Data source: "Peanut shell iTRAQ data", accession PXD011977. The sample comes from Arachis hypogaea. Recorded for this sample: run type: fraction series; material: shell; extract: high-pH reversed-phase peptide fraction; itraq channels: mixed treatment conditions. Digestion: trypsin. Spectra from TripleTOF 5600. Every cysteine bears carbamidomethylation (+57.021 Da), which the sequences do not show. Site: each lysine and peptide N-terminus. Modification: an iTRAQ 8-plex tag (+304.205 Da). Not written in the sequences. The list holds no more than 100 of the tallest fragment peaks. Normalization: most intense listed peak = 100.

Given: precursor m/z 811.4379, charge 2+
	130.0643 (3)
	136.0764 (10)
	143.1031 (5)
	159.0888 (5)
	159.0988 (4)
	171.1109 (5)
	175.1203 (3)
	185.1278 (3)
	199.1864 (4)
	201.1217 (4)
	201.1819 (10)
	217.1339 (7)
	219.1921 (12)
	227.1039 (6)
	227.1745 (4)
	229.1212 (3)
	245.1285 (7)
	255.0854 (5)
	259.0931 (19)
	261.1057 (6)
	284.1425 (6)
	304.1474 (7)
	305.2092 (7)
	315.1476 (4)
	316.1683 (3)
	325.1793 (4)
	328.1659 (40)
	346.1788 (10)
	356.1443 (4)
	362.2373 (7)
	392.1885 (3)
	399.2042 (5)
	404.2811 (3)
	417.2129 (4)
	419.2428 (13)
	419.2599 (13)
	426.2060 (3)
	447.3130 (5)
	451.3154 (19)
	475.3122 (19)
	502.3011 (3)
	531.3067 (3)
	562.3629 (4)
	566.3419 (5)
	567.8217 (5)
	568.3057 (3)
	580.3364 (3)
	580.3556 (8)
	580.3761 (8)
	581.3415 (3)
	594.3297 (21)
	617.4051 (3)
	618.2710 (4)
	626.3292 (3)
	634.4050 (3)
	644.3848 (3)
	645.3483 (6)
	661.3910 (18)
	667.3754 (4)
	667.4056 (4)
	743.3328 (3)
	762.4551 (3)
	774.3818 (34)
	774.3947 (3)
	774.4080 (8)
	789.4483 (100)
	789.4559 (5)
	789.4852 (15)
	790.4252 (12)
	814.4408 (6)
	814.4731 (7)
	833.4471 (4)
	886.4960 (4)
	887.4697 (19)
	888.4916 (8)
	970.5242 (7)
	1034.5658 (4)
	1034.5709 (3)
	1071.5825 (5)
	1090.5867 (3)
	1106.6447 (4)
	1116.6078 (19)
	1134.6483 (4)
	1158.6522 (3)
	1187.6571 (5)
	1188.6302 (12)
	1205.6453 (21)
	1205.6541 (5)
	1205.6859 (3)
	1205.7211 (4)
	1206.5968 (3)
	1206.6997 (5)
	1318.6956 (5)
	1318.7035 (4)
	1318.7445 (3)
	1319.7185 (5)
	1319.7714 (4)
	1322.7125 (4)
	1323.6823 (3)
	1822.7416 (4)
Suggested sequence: GLWQPFTALLGD
How sure: likely, 80%
Precursor neutral mass: 1620.861 Da
Assigned peaks:
159.09 Imm-W
304.15 y3
305.21 cleaved tag
362.24 b1
447.31 a2
475.31 b2
661.39 b3
789.46 b4
833.45 y8
886.50 b5
1116.61 b7-H2O
1187.66 b8-H2O
1188.63 b8-NH3
1205.65 b8
1318.74 b9